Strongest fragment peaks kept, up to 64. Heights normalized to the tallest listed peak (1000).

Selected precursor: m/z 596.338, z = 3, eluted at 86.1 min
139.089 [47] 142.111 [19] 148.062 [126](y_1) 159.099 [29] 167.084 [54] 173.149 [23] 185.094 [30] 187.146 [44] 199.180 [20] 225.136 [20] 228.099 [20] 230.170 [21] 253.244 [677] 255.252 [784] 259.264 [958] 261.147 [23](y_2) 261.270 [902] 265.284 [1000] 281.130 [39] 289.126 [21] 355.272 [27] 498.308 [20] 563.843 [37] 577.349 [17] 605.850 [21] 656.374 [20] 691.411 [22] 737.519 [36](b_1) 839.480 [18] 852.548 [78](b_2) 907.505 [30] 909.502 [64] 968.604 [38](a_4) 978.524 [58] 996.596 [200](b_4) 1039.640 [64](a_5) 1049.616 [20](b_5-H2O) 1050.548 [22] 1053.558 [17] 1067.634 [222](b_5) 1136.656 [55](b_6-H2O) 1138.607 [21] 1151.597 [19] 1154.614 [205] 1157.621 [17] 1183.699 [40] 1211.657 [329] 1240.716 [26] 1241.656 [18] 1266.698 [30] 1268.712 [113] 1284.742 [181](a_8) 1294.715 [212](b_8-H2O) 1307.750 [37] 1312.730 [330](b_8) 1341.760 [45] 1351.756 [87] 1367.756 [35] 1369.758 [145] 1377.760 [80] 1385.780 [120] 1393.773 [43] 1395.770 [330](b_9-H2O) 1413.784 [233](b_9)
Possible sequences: {"[TMTpro]-K[TMTpro]DGSASGTTLLE": "firm, 99%"}
Mods: a TMTpro tag on the N-terminus and a TMTpro tag on K1
Calculated monoisotopic mass: 1785.9969 Da
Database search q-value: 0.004
Observed mass: 1785.992 Da
Peptide ends: one end was not made by the enzyme

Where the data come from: Derived from Cricetulus griseus. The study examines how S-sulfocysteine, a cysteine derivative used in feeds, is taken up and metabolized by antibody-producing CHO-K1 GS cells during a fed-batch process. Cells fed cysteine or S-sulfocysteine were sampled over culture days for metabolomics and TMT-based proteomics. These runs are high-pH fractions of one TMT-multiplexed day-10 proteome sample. Sample conditions: run type: fraction series; strain: CHO-K1 GS; material: cells; extract: tryptic peptides, high pH reversed-phase fraction; fraction: fraction 2. Peptides were produced with trypsin as the protease. MS instrument: timsTOF Pro.